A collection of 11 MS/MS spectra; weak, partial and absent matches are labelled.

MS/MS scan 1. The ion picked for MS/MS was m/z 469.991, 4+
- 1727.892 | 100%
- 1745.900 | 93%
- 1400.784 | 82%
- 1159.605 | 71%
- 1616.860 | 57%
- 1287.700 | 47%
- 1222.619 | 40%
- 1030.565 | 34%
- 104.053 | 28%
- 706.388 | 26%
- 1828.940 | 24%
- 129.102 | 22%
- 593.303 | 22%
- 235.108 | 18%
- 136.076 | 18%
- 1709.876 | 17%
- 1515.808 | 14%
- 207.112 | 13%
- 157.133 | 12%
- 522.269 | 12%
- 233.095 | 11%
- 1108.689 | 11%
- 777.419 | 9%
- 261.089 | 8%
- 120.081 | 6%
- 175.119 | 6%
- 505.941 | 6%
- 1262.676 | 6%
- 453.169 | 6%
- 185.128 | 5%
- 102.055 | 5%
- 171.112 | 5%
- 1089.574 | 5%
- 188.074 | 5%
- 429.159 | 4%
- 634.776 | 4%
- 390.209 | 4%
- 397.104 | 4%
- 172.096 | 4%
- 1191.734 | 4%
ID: METDLKEIREEISQR
P(correct): 0.99
Close rivals: none
Matched intensity: 65% | Bond coverage: 9 of 14
Marked peaks: 175.119 y1 +R | 390.209 y3 +SQ | 1030.565 y8 | 1159.605 y9 +E | 1287.700 y10 +K | 1400.784 y11 +L | 1515.808 y12 +D | 505.941 y12³⁺ | 1616.860 y13 +T | 1745.900 y14 +E | 261.089 b2 +ME | 1727.892 y14-H2O | 233.095 a2 | 102.055 imm(E) | 104.053 imm(M)

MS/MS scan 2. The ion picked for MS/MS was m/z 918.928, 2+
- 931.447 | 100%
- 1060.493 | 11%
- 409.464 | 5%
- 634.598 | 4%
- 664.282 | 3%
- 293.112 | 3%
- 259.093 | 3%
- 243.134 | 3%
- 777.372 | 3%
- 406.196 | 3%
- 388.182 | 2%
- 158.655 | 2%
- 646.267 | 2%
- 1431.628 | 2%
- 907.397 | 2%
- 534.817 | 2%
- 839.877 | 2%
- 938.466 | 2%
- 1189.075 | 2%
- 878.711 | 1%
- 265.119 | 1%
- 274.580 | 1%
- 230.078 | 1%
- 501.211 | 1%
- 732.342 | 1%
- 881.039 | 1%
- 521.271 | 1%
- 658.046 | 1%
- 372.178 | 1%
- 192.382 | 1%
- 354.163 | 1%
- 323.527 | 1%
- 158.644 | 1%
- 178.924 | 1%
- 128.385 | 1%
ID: EYIEELEPPTDSSTAR
P(correct): 0.90
Close rivals: none
Matched intensity: 79% | Bond coverage: 6 of 15
Marked peaks: 521.271 y5 | 931.447 y9 | 1060.493 y10 +E | 293.112 b2 +EY | 406.196 b3 +I | 664.282 b5 +EE | 777.372 b6 +L | 388.182 b3-H2O | 646.267 b5-H2O | 265.119 a2 | 243.134 int IE | 259.093 int EE | 354.163 int IEE-H2O | 372.178 int IEE

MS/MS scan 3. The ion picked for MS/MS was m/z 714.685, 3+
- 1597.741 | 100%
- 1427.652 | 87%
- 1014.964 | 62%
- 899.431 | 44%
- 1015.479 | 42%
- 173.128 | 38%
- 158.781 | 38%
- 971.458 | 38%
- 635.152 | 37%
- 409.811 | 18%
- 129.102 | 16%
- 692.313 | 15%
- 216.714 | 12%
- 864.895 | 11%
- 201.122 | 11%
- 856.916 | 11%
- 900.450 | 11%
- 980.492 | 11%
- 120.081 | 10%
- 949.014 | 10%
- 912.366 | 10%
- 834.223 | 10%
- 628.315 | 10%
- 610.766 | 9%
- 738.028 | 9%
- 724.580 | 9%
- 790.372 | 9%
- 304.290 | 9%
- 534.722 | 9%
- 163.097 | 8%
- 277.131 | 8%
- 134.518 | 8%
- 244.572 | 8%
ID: LSGSSLC[Carbamidomethyl]SGSWVSADGFLRR
P(correct): 0.60
Close rivals: anything else (0.40)
Marked peaks: 1597.741 y14 | 899.431 y16²⁺ +SL | 971.458 y18²⁺ +GS | 1014.964 y19²⁺ +S | 201.122 b2 +LS | 790.372 y14-H2O²⁺ | 173.128 a2 | 120.081 imm(F)

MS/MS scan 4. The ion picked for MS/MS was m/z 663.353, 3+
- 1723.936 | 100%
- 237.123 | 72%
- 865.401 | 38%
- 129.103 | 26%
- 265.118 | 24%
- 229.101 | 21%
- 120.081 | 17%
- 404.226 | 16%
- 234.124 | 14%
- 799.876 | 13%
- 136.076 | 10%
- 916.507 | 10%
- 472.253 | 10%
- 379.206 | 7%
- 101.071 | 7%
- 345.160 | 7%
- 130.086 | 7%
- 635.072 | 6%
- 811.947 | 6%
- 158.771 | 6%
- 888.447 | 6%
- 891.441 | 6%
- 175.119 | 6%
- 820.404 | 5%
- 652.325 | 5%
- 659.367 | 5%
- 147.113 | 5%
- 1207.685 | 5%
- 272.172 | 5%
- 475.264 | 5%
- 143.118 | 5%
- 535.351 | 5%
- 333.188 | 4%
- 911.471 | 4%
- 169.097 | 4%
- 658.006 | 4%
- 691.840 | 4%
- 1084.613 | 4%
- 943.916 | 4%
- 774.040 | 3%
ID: TYTSQSIHQAVIAEQLAK
P(correct): 0.90
Close rivals: none
Matched intensity: 53% | Bond coverage: 5 of 17
Marked peaks: 147.113 y1 +K | 659.367 y6 | 1207.685 y11 | 811.947 y15²⁺ | 1723.936 y16 +T | 265.118 b2 +TY | 129.103 y1-H2O | 130.086 y1-NH3 | 820.404 b15-H2O²⁺ | 237.123 a2 | 101.071 imm(Q) | 136.076 imm(Y)

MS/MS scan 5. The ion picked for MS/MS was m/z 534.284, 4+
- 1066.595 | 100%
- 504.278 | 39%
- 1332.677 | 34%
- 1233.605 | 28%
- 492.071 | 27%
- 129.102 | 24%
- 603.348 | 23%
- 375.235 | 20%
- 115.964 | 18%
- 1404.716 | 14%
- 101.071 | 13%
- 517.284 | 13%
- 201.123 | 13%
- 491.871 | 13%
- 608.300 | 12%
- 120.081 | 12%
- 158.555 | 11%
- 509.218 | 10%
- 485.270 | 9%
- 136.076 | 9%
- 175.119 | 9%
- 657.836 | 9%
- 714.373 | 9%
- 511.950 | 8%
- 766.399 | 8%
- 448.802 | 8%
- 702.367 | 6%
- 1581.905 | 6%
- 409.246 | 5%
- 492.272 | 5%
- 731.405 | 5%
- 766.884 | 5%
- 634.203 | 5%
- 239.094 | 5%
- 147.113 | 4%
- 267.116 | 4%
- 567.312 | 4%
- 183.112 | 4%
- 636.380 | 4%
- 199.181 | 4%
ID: EKEIAETRFEVAQVESLR
P(correct): 0.90
Close rivals: none
Matched intensity: 40% | Bond coverage: 7 of 17
Marked peaks: 175.119 y1 +R | 375.235 y3 +SL | 504.278 y4 +E | 603.348 y5 +V | 731.405 y6 +Q | 1233.605 b10 | 1332.677 b11 +V | 702.367 b12²⁺ +A | 766.399 b13²⁺ +Q | 714.373 y6-NH3 | 608.300 b10-H2O²⁺ | 657.836 b11-H2O²⁺ | 101.071 imm(Q) | 120.081 imm(F)

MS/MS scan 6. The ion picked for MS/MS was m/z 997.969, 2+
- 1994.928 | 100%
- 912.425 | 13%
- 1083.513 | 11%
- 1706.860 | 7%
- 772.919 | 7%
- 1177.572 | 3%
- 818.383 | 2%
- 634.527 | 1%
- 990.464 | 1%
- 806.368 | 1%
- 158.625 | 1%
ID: [Acetyl]-MDQREPLPPAPAENEMK
P(correct): 0.60
Close rivals: anything else (0.40)
Marked peaks: 818.383 y7 | 1083.513 y10 +PPA | 1706.860 y15 | 912.425 b7 | 1177.572 b10 +PPA | 1994.928 parent

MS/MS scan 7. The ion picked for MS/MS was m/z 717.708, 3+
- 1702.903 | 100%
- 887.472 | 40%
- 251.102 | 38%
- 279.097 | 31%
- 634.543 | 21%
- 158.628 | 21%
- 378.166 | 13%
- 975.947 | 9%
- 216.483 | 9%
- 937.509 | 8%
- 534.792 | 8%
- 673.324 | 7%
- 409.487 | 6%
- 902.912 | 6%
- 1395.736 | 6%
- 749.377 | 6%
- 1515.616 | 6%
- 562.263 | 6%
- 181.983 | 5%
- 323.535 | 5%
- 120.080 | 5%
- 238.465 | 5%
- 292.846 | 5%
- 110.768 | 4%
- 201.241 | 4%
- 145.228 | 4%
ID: DYVAPTANLDQKDKQFVAK
P(correct): 0.60
Close rivals: anything else (0.40)
Marked peaks: 1702.903 y15 | 887.472 y16²⁺ +A | 279.097 b2 +DY | 378.166 b3 +V | 251.102 a2 | 120.080 imm(F)

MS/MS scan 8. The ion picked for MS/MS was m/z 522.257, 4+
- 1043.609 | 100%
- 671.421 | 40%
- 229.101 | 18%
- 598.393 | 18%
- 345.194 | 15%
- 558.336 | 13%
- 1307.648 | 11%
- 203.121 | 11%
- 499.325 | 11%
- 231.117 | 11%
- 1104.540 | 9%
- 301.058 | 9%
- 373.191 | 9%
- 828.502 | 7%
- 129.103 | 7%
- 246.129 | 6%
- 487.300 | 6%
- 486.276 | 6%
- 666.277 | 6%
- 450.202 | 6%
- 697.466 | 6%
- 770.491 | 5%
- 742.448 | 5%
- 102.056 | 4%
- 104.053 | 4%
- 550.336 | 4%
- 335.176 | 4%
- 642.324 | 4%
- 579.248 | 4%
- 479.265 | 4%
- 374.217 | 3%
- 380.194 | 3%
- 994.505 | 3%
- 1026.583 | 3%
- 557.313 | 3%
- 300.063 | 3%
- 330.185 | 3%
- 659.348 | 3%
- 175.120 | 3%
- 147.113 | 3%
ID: LEHVVEEEKVDISEDGMK
P(correct): 0.90
Close rivals: none
Matched intensity: 16% | Bond coverage: 8 of 17
Marked peaks: 147.113 y1 +K | 335.176 y3 +GM | 450.202 y4 +D | 579.248 y5 +E | 666.277 y6 +S | 380.194 b3 +LEH | 479.265 b4 +V | 1307.648 b11 | 129.103 y1-H2O | 1104.540 y10-NH3 | 102.056 imm(E) | 104.053 imm(M)

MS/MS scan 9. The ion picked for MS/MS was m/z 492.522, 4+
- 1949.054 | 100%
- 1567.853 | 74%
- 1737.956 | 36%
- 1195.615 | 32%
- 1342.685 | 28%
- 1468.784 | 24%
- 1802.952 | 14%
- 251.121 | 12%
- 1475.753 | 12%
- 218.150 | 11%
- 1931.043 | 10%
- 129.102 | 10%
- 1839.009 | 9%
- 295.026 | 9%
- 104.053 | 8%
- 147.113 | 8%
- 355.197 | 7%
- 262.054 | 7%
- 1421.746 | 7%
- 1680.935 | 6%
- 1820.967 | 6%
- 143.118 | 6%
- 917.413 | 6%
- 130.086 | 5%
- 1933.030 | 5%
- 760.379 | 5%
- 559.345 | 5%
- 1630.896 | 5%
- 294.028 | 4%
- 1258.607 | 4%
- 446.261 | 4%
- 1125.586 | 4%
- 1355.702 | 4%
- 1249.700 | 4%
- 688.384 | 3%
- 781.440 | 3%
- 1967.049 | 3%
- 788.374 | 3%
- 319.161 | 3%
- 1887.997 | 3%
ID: QTGIVLNRPVLRGEDGDK
P(correct): 0.90
Close rivals: none
Matched intensity: 40% | Bond coverage: 8 of 17
Marked peaks: 147.113 y1 +K | 319.161 y3 +GD | 1355.702 y12 | 1468.784 y13 +L | 1567.853 y14 +V | 1680.935 y15 +I | 1737.956 y16 +G | 1839.009 y17 +T | 1820.967 b17 | 129.102 y1-H2O | 130.086 y1-NH3 | 1630.896 b15-H2O | 1802.952 b17-H2O

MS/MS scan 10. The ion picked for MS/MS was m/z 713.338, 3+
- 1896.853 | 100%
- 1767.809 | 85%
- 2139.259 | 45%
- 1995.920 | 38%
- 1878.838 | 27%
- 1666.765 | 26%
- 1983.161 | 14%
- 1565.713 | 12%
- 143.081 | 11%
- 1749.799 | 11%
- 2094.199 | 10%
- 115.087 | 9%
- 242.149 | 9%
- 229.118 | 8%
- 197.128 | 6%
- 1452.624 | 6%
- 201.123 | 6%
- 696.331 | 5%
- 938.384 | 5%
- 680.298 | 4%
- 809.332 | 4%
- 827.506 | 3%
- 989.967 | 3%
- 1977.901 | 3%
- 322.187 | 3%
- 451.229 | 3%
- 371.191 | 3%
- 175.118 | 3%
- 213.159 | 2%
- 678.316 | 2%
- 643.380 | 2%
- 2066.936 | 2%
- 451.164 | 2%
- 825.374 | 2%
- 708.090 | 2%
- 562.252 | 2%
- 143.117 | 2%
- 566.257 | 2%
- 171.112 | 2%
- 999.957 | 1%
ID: AAVETTLRETQEENDEFR
P(correct): 0.99
Close rivals: none
Matched intensity: 79% | Bond coverage: 13 of 17
Marked peaks: 175.118 y1 +R | 322.187 y2 +F | 451.229 y3 +E | 566.257 y4 +D | 680.298 y5 +N | 809.332 y6 +E | 938.384 y7 +E | 1452.624 y11 | 1565.713 y12 +L | 1666.765 y13 +T | 1767.809 y14 +T | 1896.853 y15 +E | 1995.920 y16 +V | 143.081 b2 +AA | 242.149 b3 +V | 371.191 b4 +E | 825.374 y13-NH3²⁺ | 1749.799 y14-H2O | 1878.838 y15-H2O | 1977.901 y16-H2O | 115.087 a2 | 143.117 int AV-CO | 171.112 int AV | 201.123 int VE-CO | 229.118 int VE

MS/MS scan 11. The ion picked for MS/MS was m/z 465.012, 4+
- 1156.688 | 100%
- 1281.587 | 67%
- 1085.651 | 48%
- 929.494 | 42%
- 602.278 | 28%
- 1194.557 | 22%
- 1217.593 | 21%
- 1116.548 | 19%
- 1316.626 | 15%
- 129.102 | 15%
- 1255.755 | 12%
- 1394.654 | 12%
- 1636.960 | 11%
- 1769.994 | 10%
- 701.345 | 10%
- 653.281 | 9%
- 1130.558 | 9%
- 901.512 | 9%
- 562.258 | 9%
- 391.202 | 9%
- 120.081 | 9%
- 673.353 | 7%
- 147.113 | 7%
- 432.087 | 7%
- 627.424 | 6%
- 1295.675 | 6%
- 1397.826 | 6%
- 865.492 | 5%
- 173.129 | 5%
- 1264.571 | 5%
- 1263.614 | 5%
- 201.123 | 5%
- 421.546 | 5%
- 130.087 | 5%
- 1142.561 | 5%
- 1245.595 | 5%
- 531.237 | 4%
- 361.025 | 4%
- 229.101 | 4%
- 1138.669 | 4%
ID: ELETEIIKIGRVM[Oxidation]GPR
P(correct): 0.45
Close rivals: VTQLRGDDLRRPATMK (0.15); anything else (0.40)
Another sequence also explains some of the peaks.
Marked peaks under the best match: 901.512 y8 | 1255.755 y11 +IIK | 602.278 b5

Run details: Sample species: Homo sapiens. For digestion, trypsin was used. Run on Q Exactive Plus. Fragment m/z values are singly charged equivalents where a charge could be assigned, and as recorded otherwise.